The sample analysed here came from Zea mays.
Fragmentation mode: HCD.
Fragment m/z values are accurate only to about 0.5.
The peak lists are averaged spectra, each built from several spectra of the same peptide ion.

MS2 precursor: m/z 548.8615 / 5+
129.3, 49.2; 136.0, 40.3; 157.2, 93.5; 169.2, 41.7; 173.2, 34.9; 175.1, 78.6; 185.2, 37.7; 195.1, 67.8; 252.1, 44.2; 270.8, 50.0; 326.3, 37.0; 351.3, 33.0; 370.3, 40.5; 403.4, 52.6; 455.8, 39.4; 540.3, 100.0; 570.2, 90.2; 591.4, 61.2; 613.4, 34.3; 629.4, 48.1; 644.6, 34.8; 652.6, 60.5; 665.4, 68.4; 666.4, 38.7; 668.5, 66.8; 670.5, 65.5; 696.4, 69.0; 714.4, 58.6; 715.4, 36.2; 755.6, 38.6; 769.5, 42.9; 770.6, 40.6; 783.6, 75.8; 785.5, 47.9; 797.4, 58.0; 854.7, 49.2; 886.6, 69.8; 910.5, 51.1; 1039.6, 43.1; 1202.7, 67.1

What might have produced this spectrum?
#1 GHGVFDTAAIM[+15.9949]DGHLYELEQHLDR: near certain, 99%

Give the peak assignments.
- y4, 540.3
- y1-H2O, 157.2
- y1, 175.1
- y14++, 886.6
- b2, 195.1
- y9, 1202.7
- y5, 668.5
- y14+++, 591.4
- b7, 714.4
- y6, 797.4
- y3, 403.4
- y7, 910.5
- y4++, 270.8
- b8, 785.5
- b3, 252.1
- y8, 1039.6
- imm(Y), 136.0
- y7++, 455.8
- y12++, 755.6
- b6, 613.4
- b4, 351.3